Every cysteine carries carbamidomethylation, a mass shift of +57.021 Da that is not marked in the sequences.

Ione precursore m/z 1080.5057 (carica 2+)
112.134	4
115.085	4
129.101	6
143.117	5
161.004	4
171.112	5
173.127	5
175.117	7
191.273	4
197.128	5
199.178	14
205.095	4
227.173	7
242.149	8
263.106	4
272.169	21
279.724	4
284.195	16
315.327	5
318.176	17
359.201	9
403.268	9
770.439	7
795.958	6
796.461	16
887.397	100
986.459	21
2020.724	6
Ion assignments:
887.397,y8
272.169,y2
986.459,y9
318.176,internal IGF
284.195,b3
199.178,a2
359.201,y3
227.173,b2
175.117,y1
143.117,internal IG-28
171.112,internal IG
197.128,internal VP
205.095,internal GF
Potential peptides:
1. LIGFLGDDEDVVPGVCDSPR (90%)
Modified residues: only the fixed ones
Formula: C93H146N24O33S
Mass error: -10.9 ppm
Share of listed intensity explained: 72%
Backbone bonds with an ion: 7 of 19
Organism: Streptomyces coelicolor
Neutral mass: 2158.997 Da
Order not fixed by the main ion series: F4-V11, P13-D17

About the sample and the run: The sample is from Streptomyces coelicolor A3(2). The sample: strain: A3(2); material: 70S ribosome fraction; genotype: wild type; treatment: untreated. The proteins underwent trypsin digestion. The instrument in this experiment was Q Exactive; ions were fragmented by HCD.